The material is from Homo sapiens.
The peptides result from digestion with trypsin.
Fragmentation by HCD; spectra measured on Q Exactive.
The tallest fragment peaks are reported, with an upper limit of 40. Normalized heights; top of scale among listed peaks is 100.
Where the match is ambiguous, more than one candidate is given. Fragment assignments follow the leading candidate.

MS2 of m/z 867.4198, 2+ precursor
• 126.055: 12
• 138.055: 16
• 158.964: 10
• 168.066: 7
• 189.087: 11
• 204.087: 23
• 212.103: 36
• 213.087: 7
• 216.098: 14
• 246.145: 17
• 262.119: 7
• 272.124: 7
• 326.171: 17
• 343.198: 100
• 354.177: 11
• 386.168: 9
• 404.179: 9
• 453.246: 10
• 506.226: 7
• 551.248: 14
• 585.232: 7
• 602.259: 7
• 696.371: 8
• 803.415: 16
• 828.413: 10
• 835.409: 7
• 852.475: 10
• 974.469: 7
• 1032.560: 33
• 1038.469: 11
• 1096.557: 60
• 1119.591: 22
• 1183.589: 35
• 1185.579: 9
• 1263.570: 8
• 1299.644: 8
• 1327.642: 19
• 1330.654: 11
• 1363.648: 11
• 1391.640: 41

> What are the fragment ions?
y2 +NL (246.145), y3 +P (343.198), y6 +PQQ (696.371), y7 +R (852.475), y9 +PM[Oxidation] (1096.557), y10 +S (1183.589), y11 +F (1330.654), b2 +TS (189.087), b4 +TN (404.179), b5 +F (551.248), b9 (1038.469), b11 +PQ (1263.570), b12 +Q (1391.640), y3-NH3 (326.171), y4-H2O (453.246), y9-CH4SO (1032.560), y10-CH4SO (1119.591), b3-H2O (272.124), b4-H2O (386.168), b9-CH4SO (974.469), b12-CH4SO (1327.642), a12 (1363.648), int(PN) (212.103), int(TN) (216.098), int(NF) (262.119), int(PQQ) (354.177)

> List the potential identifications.
* TSTNFSPM[Oxidation]RPQQPNL (0.90)
* TSTNFSP[Oxidation]MRPQQPNL (0.05)
The peaks do not settle the modification site.

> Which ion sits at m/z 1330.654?
The ion y11 accounts for m/z 1330.654: the last 11 residues (FSPMRPQQPNL), charge 1+.

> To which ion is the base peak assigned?
The peak at m/z 343.198 belongs to y3, i.e. the last 3 residues (PNL), charge 1+.

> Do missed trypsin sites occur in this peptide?
None were missed.

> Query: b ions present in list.
b2, b4, b5, b9, b11 and b12.